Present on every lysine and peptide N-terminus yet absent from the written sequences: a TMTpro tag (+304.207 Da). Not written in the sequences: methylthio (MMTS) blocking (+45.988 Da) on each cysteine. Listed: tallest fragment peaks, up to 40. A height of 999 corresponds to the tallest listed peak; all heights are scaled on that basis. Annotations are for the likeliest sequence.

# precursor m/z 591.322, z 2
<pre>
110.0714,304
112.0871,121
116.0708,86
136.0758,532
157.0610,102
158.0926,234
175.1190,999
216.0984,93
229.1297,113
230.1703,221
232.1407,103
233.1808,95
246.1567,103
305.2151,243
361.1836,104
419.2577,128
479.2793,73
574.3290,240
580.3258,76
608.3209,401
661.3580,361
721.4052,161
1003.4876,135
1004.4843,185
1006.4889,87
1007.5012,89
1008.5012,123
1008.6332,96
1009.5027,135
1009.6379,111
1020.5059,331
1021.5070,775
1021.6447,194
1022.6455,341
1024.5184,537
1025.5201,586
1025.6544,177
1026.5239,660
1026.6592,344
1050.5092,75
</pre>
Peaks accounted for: y1 +R at 175.12 | y2 +A at 246.16 | y5 +LSQ at 574.33 | b2 +SS at 479.28 | b3 +E at 608.32 | b4 +L at 721.41 | y1-NH3 at 158.09 | y2-NH3 at 229.13 | a3 at 580.33 | R-NH3 immonium at 112.09 | cleaved tag at 305.22
Peptide candidates:
- SSELSQAR [secure, 99%]
PTMs: only the fixed ones
Formula: C42[13C]7H85N13[15N]2O18
Monoisotopic mass: 1180.6373 Da
Backbone bonds with an ion: 5 of 7
Source protein: Ezrin (EZR, P15311)
Location: 535-542
Organism: Homo sapiens
Neutral mass: 1180.629 Da

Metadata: Sample source (organism): Homo sapiens. Conditions of this sample: strain: LNCaP; material: nuclear lysate. The proteins underwent trypsin digestion. MS2 spectra: HCD, acquired on Orbitrap Exploris 480.